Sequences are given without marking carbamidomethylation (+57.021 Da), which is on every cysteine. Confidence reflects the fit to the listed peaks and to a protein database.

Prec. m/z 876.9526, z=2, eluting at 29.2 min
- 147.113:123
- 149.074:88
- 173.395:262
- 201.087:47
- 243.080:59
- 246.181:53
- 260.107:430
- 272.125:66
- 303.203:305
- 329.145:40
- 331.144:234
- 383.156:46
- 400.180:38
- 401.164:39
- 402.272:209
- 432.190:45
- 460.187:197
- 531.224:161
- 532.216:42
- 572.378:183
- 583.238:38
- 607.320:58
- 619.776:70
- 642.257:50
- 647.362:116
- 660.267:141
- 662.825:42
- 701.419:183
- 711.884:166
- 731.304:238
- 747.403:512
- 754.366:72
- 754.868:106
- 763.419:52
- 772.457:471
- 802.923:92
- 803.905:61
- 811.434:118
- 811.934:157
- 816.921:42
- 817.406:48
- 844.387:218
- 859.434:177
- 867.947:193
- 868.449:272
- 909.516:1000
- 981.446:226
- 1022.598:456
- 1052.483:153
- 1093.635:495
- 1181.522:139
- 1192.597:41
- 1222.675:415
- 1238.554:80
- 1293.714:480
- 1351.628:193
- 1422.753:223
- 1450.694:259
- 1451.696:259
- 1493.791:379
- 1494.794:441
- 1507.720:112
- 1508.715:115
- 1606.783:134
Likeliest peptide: MQAEAEALHAEGIVGVK (prob. 99%)
PTMs: none; Molecular formula: C75H125N21O25S; Theoretical neutral mass: 1751.8876 Da; Share of listed intensity explained: 92%; Backbone bonds with an ion: 16 of 16; Protein: Heavy metal-binding domain-containing protein (FEAC_28580, A0A0D8FQK1); Protein positions: 216-232; Residues whose order the peaks leave open: none
Fragment assignments: 147.113 y(1), 246.181 y(2), 303.203 y(3), 402.272 y(4), 572.378 y(6), 701.419 y(7), 772.457 y(8), 909.516 y(9), 1022.598 y(10), 1093.635 y(11), 1222.675 y(12), 1293.714 y(13), 647.362 y(13)(2+), 1422.753 y(14), 711.884 y(14)(2+), 1493.791 y(15), 747.403 y(15)(2+), 811.434 y(16)(2+), 260.107 b(2), 331.144 b(3), 460.187 b(4), 531.224 b(5), 660.267 b(6), 731.304 b(7), 844.387 b(8), 981.446 b(9), 1052.483 b(10), 1181.522 b(11), 1238.554 b(12), 619.776 b(12)(2+), 1351.628 b(13), 1450.694 b(14), 1507.720 b(15), 754.366 b(15)(2+), 1606.783 b(16), 803.905 b(16)(2+), 802.923 y(16)-NH3(2+), 243.080 b(2)-NH3, 642.257 b(6)-H2O, 432.190 a(4), 867.947 prec-H2O(2+), 201.087 int. AE, 272.125 int. AEA, 329.145 int. QAE, 400.180 int. QAEA, 401.164 int. AEAE, 754.868 b(15)(2+) M+1, 811.934 y(16)(2+) M+1, 868.449 prec-H2O(2+) M+1, 1451.696 b(14) M+1, 1494.794 y(15) M+1, 1508.715 b(15) M+1

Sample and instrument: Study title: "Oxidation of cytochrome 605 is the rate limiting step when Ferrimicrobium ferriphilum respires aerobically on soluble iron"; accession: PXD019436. Sample origin: Ferrimicrobium acidiphilum DSM 19497. The sample: run type: fraction series; strain: DSM 19497; material: cells; fraction: basic reverse phase fraction 07. The enzyme used for digestion was trypsin. Fragmentation: HCD; instrument: Orbitrap Fusion.